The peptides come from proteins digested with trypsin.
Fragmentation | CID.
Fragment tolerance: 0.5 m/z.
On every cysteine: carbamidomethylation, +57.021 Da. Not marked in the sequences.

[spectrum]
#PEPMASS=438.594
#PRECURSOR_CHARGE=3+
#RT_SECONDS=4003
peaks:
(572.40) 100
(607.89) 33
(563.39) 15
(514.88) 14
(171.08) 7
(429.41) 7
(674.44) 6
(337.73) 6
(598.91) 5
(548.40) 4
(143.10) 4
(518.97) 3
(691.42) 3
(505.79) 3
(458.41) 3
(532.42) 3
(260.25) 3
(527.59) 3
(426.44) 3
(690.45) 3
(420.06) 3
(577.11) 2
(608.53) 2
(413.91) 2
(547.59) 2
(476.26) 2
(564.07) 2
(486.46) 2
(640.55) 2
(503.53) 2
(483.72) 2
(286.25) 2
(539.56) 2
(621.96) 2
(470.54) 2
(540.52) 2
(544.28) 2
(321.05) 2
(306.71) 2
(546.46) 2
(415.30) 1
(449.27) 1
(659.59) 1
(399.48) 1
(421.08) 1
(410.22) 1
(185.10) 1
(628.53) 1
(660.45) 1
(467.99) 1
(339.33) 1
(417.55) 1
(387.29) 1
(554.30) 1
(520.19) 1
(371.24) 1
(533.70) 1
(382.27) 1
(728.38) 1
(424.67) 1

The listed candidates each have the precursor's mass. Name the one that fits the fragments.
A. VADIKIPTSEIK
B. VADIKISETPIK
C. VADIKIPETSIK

A
In terms of matched b and y ions, the counts are 16 for A, 13 for B and 14 for C.

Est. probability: 0.99
Annotation: {"a2": 143.10, "b2": 171.08, "y2": 260.25, "b8++": 420.06, "y4": 476.26, "y9++": 514.88, "y10-H2O++": 563.39, "y10++": 572.40, "y11++": 607.89, "y6": 674.44}